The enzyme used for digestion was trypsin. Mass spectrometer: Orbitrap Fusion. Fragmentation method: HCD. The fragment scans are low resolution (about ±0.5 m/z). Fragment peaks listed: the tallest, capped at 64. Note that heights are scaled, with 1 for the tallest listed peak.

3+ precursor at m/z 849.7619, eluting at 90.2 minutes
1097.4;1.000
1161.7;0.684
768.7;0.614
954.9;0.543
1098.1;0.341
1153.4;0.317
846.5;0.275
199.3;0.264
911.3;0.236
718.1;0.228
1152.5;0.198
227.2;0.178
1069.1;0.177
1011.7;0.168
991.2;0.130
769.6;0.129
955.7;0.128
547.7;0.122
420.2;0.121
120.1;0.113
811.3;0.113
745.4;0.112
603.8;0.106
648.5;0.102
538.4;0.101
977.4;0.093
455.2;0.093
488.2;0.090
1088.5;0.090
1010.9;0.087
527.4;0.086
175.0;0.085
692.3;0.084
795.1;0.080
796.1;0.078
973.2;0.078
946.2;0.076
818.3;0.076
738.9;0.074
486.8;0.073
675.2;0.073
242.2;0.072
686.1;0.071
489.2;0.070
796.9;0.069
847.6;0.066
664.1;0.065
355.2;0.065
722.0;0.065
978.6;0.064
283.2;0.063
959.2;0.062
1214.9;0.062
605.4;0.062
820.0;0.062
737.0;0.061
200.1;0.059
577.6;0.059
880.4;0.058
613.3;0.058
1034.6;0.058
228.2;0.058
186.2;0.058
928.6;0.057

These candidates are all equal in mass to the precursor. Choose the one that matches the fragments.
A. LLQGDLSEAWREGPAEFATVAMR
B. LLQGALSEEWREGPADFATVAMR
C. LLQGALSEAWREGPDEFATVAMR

Candidate A, LLQGDLSEAWREGPAEFATVAMR.

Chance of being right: 99%
Assigned peaks:
120.1 Imm-F
175.0 y1
199.3 a2
227.2 b2
355.2 b3
527.4 b5
648.5 y6
718.1 y13++
811.3 y14++
846.5 y15++
911.3 y16++
954.9 y17++
1010.9 y18++
1088.5 y20-NH3++ or y20-H2O++
1097.4 y20++
1152.5 y21-NH3++ or y21-H2O++